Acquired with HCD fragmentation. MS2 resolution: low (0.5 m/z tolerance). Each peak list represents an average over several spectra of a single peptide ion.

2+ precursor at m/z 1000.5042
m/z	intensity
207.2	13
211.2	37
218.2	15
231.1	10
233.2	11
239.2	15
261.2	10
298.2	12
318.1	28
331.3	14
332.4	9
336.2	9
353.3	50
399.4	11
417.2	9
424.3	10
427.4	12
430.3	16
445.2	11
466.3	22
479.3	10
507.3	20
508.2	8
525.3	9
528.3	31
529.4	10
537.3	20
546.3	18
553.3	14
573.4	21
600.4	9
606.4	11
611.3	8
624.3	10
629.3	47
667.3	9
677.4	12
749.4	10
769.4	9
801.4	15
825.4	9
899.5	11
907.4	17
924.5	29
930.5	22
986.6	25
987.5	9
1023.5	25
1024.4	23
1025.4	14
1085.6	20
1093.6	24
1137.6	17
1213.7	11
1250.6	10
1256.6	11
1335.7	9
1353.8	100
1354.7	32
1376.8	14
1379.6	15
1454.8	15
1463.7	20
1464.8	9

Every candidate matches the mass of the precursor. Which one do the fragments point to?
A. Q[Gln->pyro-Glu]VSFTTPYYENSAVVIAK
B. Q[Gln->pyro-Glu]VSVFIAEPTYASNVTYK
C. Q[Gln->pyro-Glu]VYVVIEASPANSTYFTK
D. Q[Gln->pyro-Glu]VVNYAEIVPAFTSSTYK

The answer is A, Q[Gln->pyro-Glu]VSFTTPYYENSAVVIAK.

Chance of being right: 99%
Peak annotations: b2 (211.2) | y2 (218.2) | b3 (298.2) | y3 (331.3) | a4 (417.2) | y4 (430.3) | b4 (445.2) | b5-H2O (528.3) | y5 (529.4) | b5 (546.3) | y6 (600.4) | b6-H2O (629.3) | y12(2+) (677.4) | y8 (801.4) | b8 (907.4) | y9 (930.5) | y10 (1093.6) | y11 (1256.6) | y12-H2O (1335.7) | y12 (1353.8) | y12+i (1354.7) | y13 (1454.8)